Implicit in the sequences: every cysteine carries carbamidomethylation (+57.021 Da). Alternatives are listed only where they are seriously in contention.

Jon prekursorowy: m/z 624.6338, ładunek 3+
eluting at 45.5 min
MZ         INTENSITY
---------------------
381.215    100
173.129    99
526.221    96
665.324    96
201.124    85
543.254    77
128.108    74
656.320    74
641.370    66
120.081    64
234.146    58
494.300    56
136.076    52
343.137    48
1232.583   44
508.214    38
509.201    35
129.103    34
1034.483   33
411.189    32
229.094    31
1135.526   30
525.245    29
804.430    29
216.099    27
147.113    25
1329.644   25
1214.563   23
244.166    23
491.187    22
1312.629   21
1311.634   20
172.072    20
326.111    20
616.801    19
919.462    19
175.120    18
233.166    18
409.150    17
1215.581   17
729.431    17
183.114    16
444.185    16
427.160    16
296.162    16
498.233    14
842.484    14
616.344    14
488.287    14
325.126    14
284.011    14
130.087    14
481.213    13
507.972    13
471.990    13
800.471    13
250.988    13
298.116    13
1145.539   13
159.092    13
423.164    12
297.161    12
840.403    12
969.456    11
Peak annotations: 147.11 = y1 | 234.15 = y2 | 381.22 = y3 | 494.30 = y4 | 641.37 = y5 | 804.43 = y6 | 919.46 = y7 | 1034.48 = y8 | 1135.53 = y9 | 1232.58 = y10 | 616.80 = y10++ | 1329.64 = y11 | 665.32 = y11++ | 201.12 = b2 | 543.25 = b6 | 129.10 = y1-H2O | 130.09 = y1-NH3 | 1214.56 = y10-H2O | 1311.63 = y11-H2O | 1312.63 = y11-NH3 | 656.32 = y11-H2O++ | 183.11 = b2-H2O | 297.16 = b3-H2O | 525.25 = b6-H2O | 526.22 = b6-NH3 | 173.13 = a2 | 172.07 = internal NG | 216.10 = internal TN | 229.09 = internal NGG | 296.16 = internal PPT | 343.14 = internal NGGN | 411.19 = internal PPTD | 120.08 = F immonium | 136.08 = Y immonium
Peptide candidates:
* VTNGGNPPTDDYFIFSK: very high
PTMs: none
Chemical formula: C85H122N20O28
Calculated mass: 1870.8737 Da
Backbone bonds with an ion: 12 of 16
Protein match: Chondroitin sulfate synthase 3 (CHSY3, Q70JA7)
Protein positions: 754-770
Species: Homo sapiens
Order not fixed by the main ion series: V1-T2, N3-N6

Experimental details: The specimen is from Homo sapiens. Protease used: trypsin. Fragmentation was carried out by HCD.